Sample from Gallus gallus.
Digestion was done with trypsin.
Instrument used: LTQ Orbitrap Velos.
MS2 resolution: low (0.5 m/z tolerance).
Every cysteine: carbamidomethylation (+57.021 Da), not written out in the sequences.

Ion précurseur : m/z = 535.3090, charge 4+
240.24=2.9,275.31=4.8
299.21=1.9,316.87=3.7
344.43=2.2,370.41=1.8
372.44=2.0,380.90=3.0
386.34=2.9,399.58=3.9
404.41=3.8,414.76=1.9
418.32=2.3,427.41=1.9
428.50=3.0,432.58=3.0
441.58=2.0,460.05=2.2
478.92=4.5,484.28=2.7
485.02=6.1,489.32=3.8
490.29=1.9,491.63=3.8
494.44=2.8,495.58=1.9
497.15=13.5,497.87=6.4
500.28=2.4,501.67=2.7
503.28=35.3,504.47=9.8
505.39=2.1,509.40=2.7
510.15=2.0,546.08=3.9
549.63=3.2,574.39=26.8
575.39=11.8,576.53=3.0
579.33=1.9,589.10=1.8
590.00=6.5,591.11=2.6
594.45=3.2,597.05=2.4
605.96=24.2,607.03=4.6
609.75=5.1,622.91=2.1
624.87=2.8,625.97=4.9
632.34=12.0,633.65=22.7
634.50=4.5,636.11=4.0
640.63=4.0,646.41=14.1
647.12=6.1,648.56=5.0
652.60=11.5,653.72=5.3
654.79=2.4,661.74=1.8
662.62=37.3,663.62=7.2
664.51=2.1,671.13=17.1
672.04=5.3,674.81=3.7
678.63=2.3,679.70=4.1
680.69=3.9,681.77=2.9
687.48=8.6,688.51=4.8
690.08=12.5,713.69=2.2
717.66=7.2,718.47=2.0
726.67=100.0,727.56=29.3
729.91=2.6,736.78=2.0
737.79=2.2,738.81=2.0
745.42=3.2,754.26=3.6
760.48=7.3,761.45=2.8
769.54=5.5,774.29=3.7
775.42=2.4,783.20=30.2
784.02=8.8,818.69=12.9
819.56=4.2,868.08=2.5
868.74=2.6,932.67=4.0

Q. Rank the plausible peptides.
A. VRNFDQLSHLLQIAVEKK [0.99]

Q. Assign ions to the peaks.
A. b12++ = 726.67 | b11++ = 662.62 | y4 = 503.28 | b13++ = 783.20 | y5 = 574.39 | b10++ = 605.96 | y11++ = 633.65 | b14++ = 818.69 | y12++ = 690.08 | b5 = 632.34 | y5 iso1 = 575.39 | y4 iso1 = 504.47 | y6 = 687.48 | b6 = 760.48 | y6 iso1 = 688.51 | y2 = 275.31 | b6 iso1 = 761.45